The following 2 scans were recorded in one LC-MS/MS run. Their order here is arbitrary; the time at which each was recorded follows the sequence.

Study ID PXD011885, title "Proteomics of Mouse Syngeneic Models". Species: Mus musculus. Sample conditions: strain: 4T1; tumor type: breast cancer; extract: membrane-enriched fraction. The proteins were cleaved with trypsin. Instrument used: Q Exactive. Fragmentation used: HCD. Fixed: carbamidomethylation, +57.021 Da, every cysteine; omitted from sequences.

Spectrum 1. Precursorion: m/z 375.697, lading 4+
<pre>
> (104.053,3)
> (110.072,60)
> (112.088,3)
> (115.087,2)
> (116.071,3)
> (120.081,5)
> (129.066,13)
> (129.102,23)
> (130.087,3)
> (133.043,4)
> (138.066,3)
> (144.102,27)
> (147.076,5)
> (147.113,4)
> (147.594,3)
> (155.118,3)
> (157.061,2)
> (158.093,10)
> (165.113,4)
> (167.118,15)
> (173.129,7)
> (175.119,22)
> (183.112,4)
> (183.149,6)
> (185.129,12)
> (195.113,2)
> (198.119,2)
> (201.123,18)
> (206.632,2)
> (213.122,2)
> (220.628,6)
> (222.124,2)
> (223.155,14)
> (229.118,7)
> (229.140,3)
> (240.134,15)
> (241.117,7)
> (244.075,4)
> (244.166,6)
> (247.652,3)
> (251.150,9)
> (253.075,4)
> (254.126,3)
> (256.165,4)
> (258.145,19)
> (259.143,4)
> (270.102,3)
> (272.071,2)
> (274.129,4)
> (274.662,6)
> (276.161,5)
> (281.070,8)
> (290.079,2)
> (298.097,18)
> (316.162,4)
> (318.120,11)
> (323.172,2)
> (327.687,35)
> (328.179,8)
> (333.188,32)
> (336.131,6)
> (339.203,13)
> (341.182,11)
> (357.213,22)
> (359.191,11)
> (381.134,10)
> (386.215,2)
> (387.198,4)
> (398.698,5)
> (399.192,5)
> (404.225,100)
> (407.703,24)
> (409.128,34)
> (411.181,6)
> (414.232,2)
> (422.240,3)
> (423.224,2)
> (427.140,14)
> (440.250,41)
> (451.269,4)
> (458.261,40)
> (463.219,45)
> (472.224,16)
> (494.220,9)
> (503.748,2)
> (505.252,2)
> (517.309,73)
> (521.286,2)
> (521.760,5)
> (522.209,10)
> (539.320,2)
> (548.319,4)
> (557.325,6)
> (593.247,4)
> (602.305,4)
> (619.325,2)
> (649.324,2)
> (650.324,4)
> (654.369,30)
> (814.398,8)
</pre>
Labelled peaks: y1 +R at 175.12; y3 +GT at 333.19; y4 +A at 404.23; y5 +I at 517.31; y6 +H at 654.37; y6++ at 327.69; y7 +C at 814.40; y7++ at 407.70; y8++ +E at 472.22; y9++ +V at 521.76; b2 +KE at 258.15; b3 +V at 357.21; b4 +T at 458.26; b5 +V at 557.33; y1-NH3 at 158.09; y2-NH3 at 259.14; y3-NH3 at 316.16; y4-H2O at 386.22; y4-NH3 at 387.20; y7-H2O++ at 398.70; y7-NH3++ at 399.19; y8-H2O++ at 463.22; b2-H2O at 240.13; b2-NH3 at 241.12; b3-H2O at 339.20; b4-H2O at 440.25; b4-H2O++ at 220.63; b5-H2O at 539.32; internal AG at 129.07; internal VT-CO at 173.13; internal VT-H2O at 183.11; internal IA at 185.13; internal VT at 201.12; internal HI-CO at 223.16; internal EV at 229.12; internal HI at 251.15; internal CH-CO at 270.10; internal EC-H2O at 272.07; internal EC at 290.08; internal CH at 298.10; internal ECH-H2O at 409.13; internal CHI at 411.18; internal ECH at 427.14; imm. H at 110.07; imm. R-NH3 at 112.09; imm. C(cam) at 133.04
Leading candidate: KEVTVECHIAGTR
Assignment confidence: 0.99
Elution time: 37.1 minutes

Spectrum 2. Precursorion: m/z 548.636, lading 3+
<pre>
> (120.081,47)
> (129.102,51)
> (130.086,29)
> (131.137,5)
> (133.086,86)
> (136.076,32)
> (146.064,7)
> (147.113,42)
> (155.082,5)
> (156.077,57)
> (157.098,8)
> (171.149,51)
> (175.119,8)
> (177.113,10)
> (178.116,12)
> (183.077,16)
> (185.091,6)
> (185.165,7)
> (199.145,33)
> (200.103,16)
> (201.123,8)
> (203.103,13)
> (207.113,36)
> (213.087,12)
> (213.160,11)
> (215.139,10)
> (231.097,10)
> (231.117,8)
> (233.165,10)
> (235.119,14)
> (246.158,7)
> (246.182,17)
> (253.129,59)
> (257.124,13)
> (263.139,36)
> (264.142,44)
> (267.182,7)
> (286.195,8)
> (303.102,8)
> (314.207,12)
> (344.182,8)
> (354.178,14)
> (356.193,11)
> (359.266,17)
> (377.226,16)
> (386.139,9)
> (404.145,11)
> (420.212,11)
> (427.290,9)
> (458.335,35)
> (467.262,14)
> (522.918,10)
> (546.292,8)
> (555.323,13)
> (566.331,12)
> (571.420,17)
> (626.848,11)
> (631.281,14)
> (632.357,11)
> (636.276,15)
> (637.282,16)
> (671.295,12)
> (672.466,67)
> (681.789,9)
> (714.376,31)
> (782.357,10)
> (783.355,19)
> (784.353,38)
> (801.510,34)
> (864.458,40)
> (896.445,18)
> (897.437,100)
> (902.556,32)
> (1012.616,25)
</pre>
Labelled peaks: y1 +K at 147.11; y2 +V at 246.18; y3 +L at 359.27; y4 +V at 458.34; y5 +L at 571.42; y6 +T at 672.47; y7 +E at 801.51; y8 +T at 902.56; b2 +AQ at 200.10; b3 +G at 257.12; b4 +V at 356.19; b7 +EEG at 671.30; y1-H2O at 129.10; y1-NH3 at 130.09; b2-NH3 at 183.08; internal TLV at 314.21; internal ETL at 344.18; internal TLVL at 427.29
Leading candidate: AQGVEEGATETLVLVK
Assignment confidence: 0.99
Elution time: 85.9 minutes